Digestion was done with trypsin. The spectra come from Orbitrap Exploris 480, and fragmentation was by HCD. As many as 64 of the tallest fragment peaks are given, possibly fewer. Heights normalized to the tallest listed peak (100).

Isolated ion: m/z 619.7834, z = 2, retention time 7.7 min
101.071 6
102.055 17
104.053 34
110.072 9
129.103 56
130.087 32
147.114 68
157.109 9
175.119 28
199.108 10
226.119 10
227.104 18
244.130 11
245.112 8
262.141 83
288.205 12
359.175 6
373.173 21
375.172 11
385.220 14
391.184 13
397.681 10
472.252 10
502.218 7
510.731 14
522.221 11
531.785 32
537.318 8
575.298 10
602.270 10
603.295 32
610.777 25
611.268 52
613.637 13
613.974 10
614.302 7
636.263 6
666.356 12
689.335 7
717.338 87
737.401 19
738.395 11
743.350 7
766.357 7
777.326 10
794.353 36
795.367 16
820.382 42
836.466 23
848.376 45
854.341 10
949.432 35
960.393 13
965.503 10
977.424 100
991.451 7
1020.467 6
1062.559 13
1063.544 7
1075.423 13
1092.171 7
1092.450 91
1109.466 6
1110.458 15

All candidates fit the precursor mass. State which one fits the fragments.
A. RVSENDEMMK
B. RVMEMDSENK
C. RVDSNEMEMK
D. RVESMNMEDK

Answer: D

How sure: 99%
Marked peaks: 102.055 is immonium E, 104.053 is immonium M, 129.103 is y1-18, 130.087 is y1-17, 147.114 is y1, 244.130 is y2-18, 245.112 is y2-17, 262.141 is y2, 359.175 is b6^2+, 373.173 is y3-18, 385.220 is b3, 391.184 is y3, 472.252 is b4, 522.221 is y4, 575.298 is a5, 603.295 is b5, 610.777 is p-18^2+, 611.268 is p-17^2+, 636.263 is y5, 717.338 is b6, 820.382 is a7, 848.376 is b7, 854.341 is y7, 949.432 is a8, 960.393 is b8-17, 977.424 is b8, 1075.423 is b9-17, 1092.450 is b9
Likely also present: QADREGHPEVAEAYKR, 3+, precursor 619.31. Ions: 175.119 is y1, 537.318 is y4, 666.356 is y5, 737.401 is y6, 794.353 is b7, 836.466 is y7, 965.503 is y8, 1062.559 is y9